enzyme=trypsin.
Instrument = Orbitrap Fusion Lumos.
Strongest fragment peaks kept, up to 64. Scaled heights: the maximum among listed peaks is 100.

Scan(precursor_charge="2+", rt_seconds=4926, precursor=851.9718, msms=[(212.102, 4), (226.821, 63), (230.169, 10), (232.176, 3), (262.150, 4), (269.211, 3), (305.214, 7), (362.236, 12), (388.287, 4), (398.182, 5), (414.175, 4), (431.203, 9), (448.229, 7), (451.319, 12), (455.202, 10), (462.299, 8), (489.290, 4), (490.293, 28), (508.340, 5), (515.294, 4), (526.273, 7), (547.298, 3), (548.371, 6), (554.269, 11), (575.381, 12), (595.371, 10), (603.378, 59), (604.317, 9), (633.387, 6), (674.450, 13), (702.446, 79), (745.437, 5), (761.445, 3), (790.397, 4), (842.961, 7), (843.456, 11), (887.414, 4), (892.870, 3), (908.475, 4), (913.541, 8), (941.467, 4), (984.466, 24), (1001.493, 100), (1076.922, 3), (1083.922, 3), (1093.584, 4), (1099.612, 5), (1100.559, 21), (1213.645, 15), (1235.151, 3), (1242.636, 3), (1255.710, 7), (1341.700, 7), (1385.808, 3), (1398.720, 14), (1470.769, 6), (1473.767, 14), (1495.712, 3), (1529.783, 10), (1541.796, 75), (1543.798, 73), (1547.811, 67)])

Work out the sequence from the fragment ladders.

The precursor m/z of 851.9718 at charge 2+ translates to a neutral mass of 1701.929 Da.

y ions read from the C-terminal end; the starting point is water plus a proton (19.018):
y2 262.150: +243.132 = a gap (could be R + S, in either order)
y3 448.229: +186.079 = W
y4 547.298: +99.069 = V
y5 604.317: +57.019 = G
y6 790.397: +186.080 = W
y8 1001.493: +211.096 = a gap (could be N + P, in either order)
y9 1100.559: +99.066 = V
y10 1213.645: +113.086 = L/I
y11 1341.700: +128.055 = Q
MH+ - last y ion: 361.24 = G with the terminal +304.21

b ions read from the N-terminal end; the starting point is a proton (1.007):
b1 362.236: +361.229 = G with the terminal +304.21
b2 490.293: +128.057 = Q
b3 603.378: +113.085 = L/I
b4 702.446: +99.068 = V
b6 913.541: +211.095 = a gap (could be N + P, in either order)
b7 1099.612: +186.071 = W
b? 1255.710: +156.098 = a gap (could be R, or G + V, in either order)
From: last b ion; to: whole peptide (MH+ - H2O); difference: 429.22 = an open gap

Sequence with mass gaps: (+304.21)-GQLV[211.095 Da]WGVW[243.132 Da]. Any L could be I.

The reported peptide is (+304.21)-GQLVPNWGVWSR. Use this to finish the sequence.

The gap of 211.095 is PN, calculated 211.096.
The gap of 243.132 is SR, calculated 243.133.
Its calculated mass is 1701.928 Da, and the precursor gives 1701.929.

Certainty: almost certain, 99%
Fragment assignments:
int PN	212.10
y2	262.15
cleaved tag	305.21
b1	362.24
int PNW	398.18
y3-NH3	431.20
y3	448.23
int PNWG	455.20
a2	462.30
b2	490.29
y4	547.30
int PNWGV	554.27
a3	575.38
b3	603.38
y5	604.32
a4	674.45
b4	702.45
y6	790.40
precursor-H2O^2+	842.96
precursor-NH3^2+	843.46
y7-NH3	887.41
b6	913.54
y8-NH3	984.47
y8	1001.49
b7	1099.61
y9	1100.56
y10	1213.65
b9	1255.71
y11	1341.70